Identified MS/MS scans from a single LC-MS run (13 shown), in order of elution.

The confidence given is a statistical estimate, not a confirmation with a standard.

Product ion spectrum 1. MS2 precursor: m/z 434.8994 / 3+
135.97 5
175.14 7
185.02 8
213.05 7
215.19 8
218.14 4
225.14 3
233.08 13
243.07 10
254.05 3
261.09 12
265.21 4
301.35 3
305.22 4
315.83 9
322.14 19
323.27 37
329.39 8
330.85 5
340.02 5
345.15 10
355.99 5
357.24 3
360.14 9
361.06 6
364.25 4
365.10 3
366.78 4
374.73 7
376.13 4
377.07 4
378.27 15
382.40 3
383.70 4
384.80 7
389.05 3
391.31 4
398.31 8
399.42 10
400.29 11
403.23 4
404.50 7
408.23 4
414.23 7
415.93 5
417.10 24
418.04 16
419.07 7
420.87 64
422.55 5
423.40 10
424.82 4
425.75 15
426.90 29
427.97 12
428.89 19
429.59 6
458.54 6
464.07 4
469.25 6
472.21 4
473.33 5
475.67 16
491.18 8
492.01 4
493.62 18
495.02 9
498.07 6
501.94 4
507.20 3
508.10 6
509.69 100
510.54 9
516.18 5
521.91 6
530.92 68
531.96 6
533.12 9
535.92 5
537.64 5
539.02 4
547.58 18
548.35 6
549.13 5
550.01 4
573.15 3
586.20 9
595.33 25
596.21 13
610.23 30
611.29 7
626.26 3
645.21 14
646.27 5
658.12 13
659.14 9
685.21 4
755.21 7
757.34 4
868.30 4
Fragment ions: {"y1 +R": 175.14, "y2 +F": 322.14, "y5 +PIL": 645.21, "y5++": 323.27, "y8++ +DHY": 530.92, "y9++ +E": 595.33, "b2 +LE": 243.07, "b4 +DH": 495.02, "b5 +Y": 658.12, "b6 +P": 755.21, "b6++": 378.27, "b7 +I": 868.30, "y3-H2O": 417.10, "b7-H2O++": 425.75, "a2": 215.19, "precursor-H2O+++": 428.89, "Imm-Y": 135.97, "y5 iso1": 646.27}
Top candidate: LEDHYPILFR
ID confidence: 99%

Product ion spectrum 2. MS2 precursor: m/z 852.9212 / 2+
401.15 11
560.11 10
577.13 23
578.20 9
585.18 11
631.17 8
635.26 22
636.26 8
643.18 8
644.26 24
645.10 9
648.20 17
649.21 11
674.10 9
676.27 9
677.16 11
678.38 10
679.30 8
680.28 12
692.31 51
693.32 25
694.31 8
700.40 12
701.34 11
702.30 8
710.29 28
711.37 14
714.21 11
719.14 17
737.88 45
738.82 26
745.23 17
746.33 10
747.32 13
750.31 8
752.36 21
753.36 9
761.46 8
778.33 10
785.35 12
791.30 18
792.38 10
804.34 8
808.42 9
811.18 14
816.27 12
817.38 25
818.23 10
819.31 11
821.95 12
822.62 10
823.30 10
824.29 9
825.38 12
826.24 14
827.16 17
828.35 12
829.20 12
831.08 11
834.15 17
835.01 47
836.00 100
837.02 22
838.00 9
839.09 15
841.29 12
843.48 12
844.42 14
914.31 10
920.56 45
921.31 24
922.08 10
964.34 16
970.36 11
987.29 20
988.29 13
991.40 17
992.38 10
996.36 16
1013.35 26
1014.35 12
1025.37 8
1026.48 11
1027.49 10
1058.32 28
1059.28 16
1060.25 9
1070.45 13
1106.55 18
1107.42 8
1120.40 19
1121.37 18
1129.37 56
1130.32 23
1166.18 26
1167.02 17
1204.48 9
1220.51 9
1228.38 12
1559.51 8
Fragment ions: {"y5": 635.26, "y6 +G": 692.31, "y7 +V": 791.30, "y8 +E": 920.56, "y9 +A": 991.40, "y10 +E": 1120.40, "b6": 585.18, "b7 +E": 714.21, "b8 +A": 785.35, "b9 +E": 914.31, "b10 +V": 1013.35, "b11 +G": 1070.45, "y5 iso1": 636.26, "y6 iso1": 693.32, "y7 iso1": 792.38, "y9 iso1": 992.38, "b10 iso1": 1014.35}
Top candidate: LDEGAVEAEVGPLDYK
ID confidence: 90%

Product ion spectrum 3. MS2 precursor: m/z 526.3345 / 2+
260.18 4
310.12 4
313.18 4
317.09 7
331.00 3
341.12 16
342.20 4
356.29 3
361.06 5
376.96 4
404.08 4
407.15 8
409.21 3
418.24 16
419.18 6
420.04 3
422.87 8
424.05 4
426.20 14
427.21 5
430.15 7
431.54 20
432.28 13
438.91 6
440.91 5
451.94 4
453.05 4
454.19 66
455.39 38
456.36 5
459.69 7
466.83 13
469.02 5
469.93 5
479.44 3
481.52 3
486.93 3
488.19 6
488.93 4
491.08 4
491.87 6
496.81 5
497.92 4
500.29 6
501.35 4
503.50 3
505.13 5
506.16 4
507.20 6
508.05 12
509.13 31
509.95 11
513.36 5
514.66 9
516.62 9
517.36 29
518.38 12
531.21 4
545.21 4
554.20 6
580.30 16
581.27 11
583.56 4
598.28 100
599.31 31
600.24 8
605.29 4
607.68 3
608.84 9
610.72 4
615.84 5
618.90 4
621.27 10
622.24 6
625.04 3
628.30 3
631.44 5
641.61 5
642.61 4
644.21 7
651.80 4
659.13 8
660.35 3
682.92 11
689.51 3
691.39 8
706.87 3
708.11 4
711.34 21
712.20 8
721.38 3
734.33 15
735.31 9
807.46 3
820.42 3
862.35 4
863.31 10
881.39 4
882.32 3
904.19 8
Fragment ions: {"y6": 598.28, "y7 +I": 711.34, "b4": 341.12, "b5 +I": 454.19, "b8 +PGI": 721.38, "b9 +V": 820.42, "y8-NH3": 807.46, "y4-H2O or a5": 426.20, "a7 or y6-H2O": 580.30, "precursor-H2O++": 517.36, "y6 iso1": 599.31, "y7 iso1": 712.20}
Top candidate: GLGLIPGIVGR
ID confidence: 99%

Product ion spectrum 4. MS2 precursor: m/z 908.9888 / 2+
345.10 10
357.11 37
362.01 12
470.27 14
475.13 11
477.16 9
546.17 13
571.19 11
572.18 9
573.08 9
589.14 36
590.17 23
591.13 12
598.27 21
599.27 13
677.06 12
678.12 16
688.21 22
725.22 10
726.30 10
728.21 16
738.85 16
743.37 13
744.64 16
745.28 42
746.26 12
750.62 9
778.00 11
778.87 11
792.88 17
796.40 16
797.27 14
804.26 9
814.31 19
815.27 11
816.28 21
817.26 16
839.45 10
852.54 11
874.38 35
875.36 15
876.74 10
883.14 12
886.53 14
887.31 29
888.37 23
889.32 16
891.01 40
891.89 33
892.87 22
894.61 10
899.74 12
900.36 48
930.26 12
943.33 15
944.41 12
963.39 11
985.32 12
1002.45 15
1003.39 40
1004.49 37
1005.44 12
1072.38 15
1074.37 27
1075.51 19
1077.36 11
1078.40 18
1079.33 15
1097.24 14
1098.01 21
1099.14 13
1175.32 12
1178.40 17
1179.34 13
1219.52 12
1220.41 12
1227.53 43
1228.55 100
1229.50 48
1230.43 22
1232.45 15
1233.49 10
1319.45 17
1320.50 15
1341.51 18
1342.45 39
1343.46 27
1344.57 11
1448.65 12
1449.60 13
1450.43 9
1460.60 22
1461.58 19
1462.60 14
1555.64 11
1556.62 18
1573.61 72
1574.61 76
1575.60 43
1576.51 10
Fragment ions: {"y3 +LPK": 357.11, "y4 +L": 470.27, "y5 +Q": 598.27, "y6 +F": 745.28, "y7 +E": 874.38, "y8 +E": 1003.39, "y9 +A": 1074.37, "y11 +GT": 1232.45, "y12 +S": 1319.45, "y13 +E": 1448.65, "b8": 743.37, "b9 +A": 814.31, "b10 +E": 943.33, "b11 +E": 1072.38, "b12 +F": 1219.52, "b14 +QL": 1460.60, "b15 +L": 1573.61, "b8-H2O": 725.22, "b15-H2O": 1555.64, "b15-NH3": 1556.62, "y6 iso1": 746.26, "b9 iso1": 815.27, "y7 iso1": 875.36, "b10 iso1": 944.41, "y9 iso1": 1075.51, "y11 iso1": 1233.49, "y12 iso1": 1320.50, "y13 iso1": 1449.60, "b14 iso1": 1461.58, "b15 iso1": 1574.61}
Top candidate: GVLVESGTAEEFQLLPK
ID confidence: 99%

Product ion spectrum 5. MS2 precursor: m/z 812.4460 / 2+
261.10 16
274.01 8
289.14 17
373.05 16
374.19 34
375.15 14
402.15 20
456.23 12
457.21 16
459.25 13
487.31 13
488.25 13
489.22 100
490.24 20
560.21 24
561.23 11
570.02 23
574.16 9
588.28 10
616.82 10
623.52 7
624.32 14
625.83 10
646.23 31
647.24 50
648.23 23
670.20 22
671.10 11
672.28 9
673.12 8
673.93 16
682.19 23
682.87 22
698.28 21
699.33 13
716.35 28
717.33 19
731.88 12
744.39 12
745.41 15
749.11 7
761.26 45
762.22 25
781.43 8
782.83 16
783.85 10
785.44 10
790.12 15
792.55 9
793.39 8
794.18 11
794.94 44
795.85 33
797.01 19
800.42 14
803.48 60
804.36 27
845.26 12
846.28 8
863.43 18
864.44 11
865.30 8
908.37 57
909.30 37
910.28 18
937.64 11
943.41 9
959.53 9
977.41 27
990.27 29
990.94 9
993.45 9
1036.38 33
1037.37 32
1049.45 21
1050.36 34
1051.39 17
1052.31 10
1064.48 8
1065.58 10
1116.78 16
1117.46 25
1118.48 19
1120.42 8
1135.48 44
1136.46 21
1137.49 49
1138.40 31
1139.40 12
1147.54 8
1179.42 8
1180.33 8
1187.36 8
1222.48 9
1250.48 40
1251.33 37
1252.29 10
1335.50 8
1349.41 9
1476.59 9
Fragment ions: {"y2 +NR": 289.14, "y3 +L": 402.15, "y4 +S": 489.22, "y5 +A": 560.21, "y6 +S": 647.24, "y7 +N": 761.26, "y8 +F": 908.37, "y9 +Q": 1036.38, "y10 +T": 1137.49, "y11 +L": 1250.48, "y11++": 625.83, "b2 +IF": 261.10, "b3 +I": 374.19, "b4 +L": 487.31, "b5 +T": 588.28, "b6 +Q": 716.35, "b7 +F": 863.43, "b8 +N": 977.41, "b9 +S": 1064.48, "b10 +A": 1135.48, "b11 +S": 1222.48, "b12 +L": 1335.50, "y10-NH3": 1120.42, "b6-H2O": 698.28, "b8-H2O": 959.53, "b10-H2O": 1117.46, "a4": 459.25, "precursor-H2O++": 803.48, "y4 iso1": 490.24, "y5 iso1": 561.23, "y6 iso1": 648.23, "y7 iso1": 762.22, "b7 iso1": 864.44, "y8 iso1": 909.30, "b10 iso1": 1136.46, "y10 iso1": 1138.40, "y11 iso1": 1251.33}
Top candidate: IFILTQFNSASLNR
ID confidence: 99%

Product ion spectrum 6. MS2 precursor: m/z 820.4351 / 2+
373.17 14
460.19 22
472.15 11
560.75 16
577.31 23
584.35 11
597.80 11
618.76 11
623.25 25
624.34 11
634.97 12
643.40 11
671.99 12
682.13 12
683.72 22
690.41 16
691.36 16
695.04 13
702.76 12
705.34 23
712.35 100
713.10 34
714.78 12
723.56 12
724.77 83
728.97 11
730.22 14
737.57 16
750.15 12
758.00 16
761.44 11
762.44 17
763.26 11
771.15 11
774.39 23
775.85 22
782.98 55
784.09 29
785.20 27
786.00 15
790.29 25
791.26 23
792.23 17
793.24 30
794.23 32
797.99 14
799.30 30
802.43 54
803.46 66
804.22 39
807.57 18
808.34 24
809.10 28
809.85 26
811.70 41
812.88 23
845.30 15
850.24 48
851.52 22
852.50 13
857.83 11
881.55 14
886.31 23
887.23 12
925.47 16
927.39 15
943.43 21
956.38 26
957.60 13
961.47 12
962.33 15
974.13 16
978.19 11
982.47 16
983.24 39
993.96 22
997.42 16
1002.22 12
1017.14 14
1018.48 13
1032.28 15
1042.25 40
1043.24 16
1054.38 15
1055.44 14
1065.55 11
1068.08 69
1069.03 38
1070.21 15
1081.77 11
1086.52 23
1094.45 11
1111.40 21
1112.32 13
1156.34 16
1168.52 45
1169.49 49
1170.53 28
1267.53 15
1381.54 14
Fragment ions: {"y4": 460.19, "y5 +Y": 623.25, "y7 +GL": 793.24, "y8 +G": 850.24, "y9 +F": 997.42, "y10 +G": 1054.38, "y11 +G": 1111.40, "y12 +G": 1168.52, "y13 +V": 1267.53, "b3 +VC(+57.02)I": 373.17, "b4 +V": 472.15, "b8": 790.29, "b10-H2O": 886.31, "precursor-H2O++": 811.70, "y5 iso1": 624.34, "b10-H2O iso1": 887.23, "y11 iso1": 1112.32}
Top candidate: VC(+57.02)IVGGGFGGLYTALR
ID confidence: 99%

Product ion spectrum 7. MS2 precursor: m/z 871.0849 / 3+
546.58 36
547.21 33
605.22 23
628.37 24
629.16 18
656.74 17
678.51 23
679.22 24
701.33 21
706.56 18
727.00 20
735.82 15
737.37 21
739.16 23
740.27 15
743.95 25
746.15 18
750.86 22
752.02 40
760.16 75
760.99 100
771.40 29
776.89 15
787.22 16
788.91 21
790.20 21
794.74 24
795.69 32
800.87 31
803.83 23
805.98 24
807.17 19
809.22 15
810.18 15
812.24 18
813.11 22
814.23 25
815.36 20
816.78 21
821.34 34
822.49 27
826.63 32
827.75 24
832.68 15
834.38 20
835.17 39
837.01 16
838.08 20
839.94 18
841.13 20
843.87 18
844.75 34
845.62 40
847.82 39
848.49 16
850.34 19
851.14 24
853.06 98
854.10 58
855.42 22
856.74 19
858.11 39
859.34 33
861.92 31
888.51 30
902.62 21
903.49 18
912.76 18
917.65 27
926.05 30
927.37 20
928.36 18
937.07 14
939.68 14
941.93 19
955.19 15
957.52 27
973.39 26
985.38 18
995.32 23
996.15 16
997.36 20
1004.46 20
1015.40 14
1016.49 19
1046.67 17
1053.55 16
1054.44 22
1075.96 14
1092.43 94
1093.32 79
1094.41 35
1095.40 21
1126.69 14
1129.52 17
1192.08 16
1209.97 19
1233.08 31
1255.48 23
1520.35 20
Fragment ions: {"y9": 995.32, "y10 +P": 1092.43, "y10++": 546.58, "y11 +Y": 1255.48, "y11++": 628.37, "y13++ +AF": 737.37, "y19++": 1075.96, "b12++": 678.51, "b13++ +Y": 760.16, "b19++": 1054.44, "b22++ +DEL": 1233.08, "b11++ or y5": 605.22, "y7 or b7": 760.99, "y16++ or b16++": 926.05, "y9 iso1": 996.15, "y10 iso1": 1093.32}
Top candidate: KFNADGQFTEAFYPFSGVTDELK
ID confidence: 99%

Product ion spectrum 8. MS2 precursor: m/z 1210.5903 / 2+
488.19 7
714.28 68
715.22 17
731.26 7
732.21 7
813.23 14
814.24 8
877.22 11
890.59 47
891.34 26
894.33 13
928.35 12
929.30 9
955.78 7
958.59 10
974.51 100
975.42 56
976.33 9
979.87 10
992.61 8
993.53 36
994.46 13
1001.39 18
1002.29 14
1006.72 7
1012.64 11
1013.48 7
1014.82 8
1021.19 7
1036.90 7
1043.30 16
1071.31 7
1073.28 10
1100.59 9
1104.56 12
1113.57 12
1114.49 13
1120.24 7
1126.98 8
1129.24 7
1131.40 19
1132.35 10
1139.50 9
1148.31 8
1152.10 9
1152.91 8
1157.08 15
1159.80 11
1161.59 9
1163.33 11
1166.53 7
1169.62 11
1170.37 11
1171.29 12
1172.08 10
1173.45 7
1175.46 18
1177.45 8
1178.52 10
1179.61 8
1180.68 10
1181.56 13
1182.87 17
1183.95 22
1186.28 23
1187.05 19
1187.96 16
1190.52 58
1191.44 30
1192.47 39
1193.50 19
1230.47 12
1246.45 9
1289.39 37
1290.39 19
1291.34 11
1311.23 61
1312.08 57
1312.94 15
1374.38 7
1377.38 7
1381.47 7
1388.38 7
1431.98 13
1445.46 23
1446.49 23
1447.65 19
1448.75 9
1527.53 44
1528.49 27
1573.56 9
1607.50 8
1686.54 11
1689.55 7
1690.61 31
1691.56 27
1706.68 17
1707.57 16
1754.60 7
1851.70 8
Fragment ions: {"y4": 488.19, "y6 +PE": 714.28, "y7 +V": 813.23, "y8 +D": 928.35, "y9 +D": 1043.30, "y10 +F": 1190.52, "y11 +V": 1289.39, "y13 +GV": 1445.46, "y14 +Q": 1573.56, "y15 +L": 1686.54, "b11": 1131.40, "b12 +V": 1230.47, "b13 +F": 1377.38, "b15 +DD": 1607.50, "b16 +V": 1706.68, "y10-NH3": 1173.45, "b11-H2O": 1113.57, "b11-NH3": 1114.49, "b16-NH3": 1689.55, "y6 iso1": 715.22, "y7 iso1": 814.24, "y8 iso1": 929.30, "b11 iso1": 1132.35, "y10 iso1": 1191.44, "y11 iso1": 1290.39, "y13 iso1": 1446.49, "b16 iso1": 1707.57}
Top candidate: TGFQNGELQGVVFDDVPEALER
ID confidence: 99%

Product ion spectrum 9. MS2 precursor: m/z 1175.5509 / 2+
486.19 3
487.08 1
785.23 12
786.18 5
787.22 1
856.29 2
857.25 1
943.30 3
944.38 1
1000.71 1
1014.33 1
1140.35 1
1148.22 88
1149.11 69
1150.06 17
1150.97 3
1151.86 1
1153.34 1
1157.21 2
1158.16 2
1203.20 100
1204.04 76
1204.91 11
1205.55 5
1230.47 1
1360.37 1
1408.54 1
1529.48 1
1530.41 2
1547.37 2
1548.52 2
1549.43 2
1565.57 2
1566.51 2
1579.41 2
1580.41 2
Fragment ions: {"y4": 486.19, "y7 +PSD": 785.23, "y8 +A": 856.29, "y9 +S": 943.30, "b14": 1565.57, "b14-NH3": 1548.52, "y7 iso1": 786.18, "y8 iso1": 857.25, "y9 iso1": 944.38, "b14-NH3 iso1": 1549.43, "b14 iso1": 1566.51}
Top candidate: FSLYFLGYEDTASAPSDPVDR
ID confidence: 90%

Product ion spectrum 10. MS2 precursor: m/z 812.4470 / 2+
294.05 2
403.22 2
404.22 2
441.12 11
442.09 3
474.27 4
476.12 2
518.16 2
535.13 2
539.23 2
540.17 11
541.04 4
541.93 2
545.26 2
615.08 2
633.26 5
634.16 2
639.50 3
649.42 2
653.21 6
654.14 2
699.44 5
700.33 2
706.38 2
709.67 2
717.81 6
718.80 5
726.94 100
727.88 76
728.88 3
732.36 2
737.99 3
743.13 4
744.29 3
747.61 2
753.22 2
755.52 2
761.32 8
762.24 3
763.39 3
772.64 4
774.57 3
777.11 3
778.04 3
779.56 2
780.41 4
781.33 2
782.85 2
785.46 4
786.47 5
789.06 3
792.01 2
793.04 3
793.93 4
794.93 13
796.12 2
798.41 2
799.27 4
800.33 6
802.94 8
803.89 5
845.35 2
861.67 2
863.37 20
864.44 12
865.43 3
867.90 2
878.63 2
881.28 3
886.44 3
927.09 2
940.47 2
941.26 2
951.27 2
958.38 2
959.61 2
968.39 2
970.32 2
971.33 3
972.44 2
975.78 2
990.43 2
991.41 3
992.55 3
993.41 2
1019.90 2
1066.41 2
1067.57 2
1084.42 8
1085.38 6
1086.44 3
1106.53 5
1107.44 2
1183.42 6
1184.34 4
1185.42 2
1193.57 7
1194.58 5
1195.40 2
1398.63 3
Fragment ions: {"y2 +FK": 294.05, "y3 +M(+15.99)": 441.12, "y4 +V": 540.17, "y5 +L": 653.21, "y7 +PL": 863.37, "y8 +Q": 991.41, "y9 +D": 1106.53, "y10 +S": 1193.57, "b6": 633.26, "b7 +Q": 761.32, "b9 +PL": 971.33, "b10 +L": 1084.42, "a4": 403.22, "y3 iso1": 442.09, "y4 iso1": 541.04, "b6 iso1": 634.16, "y5 iso1": 654.14, "b7 iso1": 762.24, "y7 iso1": 864.44, "b9 iso1": 972.44, "y8 iso1": 992.55, "b10 iso1": 1085.38, "y9 iso1": 1107.44, "y10 iso1": 1194.58}
Top candidate: LLGFSDQPLLVM(+15.99)FK
ID confidence: 99%

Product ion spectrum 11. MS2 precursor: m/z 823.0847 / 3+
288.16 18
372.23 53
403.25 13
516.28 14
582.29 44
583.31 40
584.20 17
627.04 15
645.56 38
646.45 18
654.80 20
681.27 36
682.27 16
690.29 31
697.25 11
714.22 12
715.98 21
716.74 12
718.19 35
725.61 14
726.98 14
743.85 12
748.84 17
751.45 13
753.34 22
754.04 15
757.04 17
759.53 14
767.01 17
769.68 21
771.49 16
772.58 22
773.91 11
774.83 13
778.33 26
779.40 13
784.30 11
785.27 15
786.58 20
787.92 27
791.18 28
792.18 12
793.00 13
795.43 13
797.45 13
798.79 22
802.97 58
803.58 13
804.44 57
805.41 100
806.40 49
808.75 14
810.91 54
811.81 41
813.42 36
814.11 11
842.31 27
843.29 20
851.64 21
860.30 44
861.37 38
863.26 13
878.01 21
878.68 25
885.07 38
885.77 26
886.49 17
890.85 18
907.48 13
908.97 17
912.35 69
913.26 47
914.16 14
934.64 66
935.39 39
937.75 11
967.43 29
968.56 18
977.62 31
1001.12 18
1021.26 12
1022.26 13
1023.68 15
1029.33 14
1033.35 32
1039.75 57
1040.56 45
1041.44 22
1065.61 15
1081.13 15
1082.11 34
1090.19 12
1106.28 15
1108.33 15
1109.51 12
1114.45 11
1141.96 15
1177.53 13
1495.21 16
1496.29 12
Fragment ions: {"y2 +LR": 288.16, "y3 +D": 403.25, "y4 +I": 516.28, "y8": 860.30, "y15++": 778.33, "b7": 813.42, "b8 +V": 912.35, "b10 +PV": 1108.33, "b12++ +SI": 654.80, "b13++ +A": 690.29, "b15++ +DL": 804.44, "b20++": 1033.35, "b13-H2O++": 681.27, "y7-H2O or a7": 785.27, "b15-H2O++ or b7-H2O": 795.43, "b8 iso1": 913.26, "b10 iso1": 1109.51}
Top candidate: VPEGWDEVPVSIADLGGTEIDLR
ID confidence: 90%

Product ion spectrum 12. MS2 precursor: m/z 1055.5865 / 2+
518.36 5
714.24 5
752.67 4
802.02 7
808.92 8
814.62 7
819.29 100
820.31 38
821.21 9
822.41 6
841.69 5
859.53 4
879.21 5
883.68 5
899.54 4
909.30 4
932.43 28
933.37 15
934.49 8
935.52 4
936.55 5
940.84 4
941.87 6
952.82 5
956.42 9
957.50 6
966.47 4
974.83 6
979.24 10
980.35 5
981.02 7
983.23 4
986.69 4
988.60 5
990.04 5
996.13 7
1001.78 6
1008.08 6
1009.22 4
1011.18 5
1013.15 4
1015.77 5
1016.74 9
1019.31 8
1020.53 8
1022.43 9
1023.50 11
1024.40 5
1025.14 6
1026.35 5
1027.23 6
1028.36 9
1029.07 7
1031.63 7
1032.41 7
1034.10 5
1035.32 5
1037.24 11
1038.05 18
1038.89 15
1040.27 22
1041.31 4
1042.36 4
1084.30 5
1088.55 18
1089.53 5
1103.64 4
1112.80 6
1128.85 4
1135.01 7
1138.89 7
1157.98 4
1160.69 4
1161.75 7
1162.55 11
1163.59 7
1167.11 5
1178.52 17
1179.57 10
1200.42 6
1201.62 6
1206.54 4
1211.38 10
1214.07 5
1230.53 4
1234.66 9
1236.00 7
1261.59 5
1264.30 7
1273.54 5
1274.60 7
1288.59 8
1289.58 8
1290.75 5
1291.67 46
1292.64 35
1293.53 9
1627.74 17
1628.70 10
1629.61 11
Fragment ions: {"y8": 819.29, "y9 +I": 932.43, "y11 +GV": 1088.55, "y12 +L": 1201.62, "y13 +S": 1288.59, "y16 +PEL": 1627.74, "y19++ +LGL": 956.42, "b8": 822.41, "b10 +SL": 1022.43, "b12 +GV": 1178.52, "b13 +I": 1291.67, "b13-NH3": 1274.60, "y8 iso1": 820.31, "y9 iso1": 933.37, "y11 iso1": 1089.53, "b12 iso1": 1179.57, "b13 iso1": 1292.64, "y16 iso1": 1628.70}
Top candidate: AQLGLPELSLGVIPGFGGTQR
ID confidence: 99%

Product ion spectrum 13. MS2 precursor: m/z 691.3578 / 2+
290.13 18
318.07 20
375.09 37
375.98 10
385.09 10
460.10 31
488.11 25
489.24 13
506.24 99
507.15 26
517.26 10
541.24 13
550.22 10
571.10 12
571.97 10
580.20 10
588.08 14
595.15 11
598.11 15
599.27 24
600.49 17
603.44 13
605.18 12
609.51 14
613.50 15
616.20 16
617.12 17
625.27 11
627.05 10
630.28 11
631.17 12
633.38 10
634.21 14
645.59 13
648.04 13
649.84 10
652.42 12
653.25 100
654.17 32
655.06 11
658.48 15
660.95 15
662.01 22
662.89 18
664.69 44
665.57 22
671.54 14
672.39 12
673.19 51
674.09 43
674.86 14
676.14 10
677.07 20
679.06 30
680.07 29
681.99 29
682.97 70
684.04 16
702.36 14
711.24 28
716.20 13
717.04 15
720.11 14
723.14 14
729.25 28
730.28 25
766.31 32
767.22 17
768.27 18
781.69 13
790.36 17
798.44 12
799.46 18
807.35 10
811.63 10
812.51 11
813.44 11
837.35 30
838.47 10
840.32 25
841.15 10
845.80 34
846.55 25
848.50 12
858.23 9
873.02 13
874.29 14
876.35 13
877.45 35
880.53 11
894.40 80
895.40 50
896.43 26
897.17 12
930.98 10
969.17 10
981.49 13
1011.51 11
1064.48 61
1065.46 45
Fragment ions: {"y4": 506.24, "y5 +F": 653.25, "y6 +L": 766.31, "y7 +A": 837.35, "y8 +G": 894.40, "y10 +GL": 1064.48, "b2 +WM": 318.07, "b3 +G": 375.09, "b4 +L": 488.11, "b6 +GA": 616.20, "b7 +L": 729.25, "b8 +F": 876.35, "b7-H2O": 711.24, "a2": 290.13, "a4": 460.10, "b3 iso1": 375.98, "y4 iso1": 507.15, "y5 iso1": 654.17, "y6 iso1": 767.22, "y7 iso1": 838.47, "y8 iso1": 895.40, "y10 iso1": 1065.46}
Top candidate: WMGLGALFPFSR
ID confidence: 99%

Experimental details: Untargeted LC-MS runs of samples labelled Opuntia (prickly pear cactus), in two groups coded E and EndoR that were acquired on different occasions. The proteins were cleaved with trypsin. These are CID spectra. Fragment tolerance: 0.5 m/z.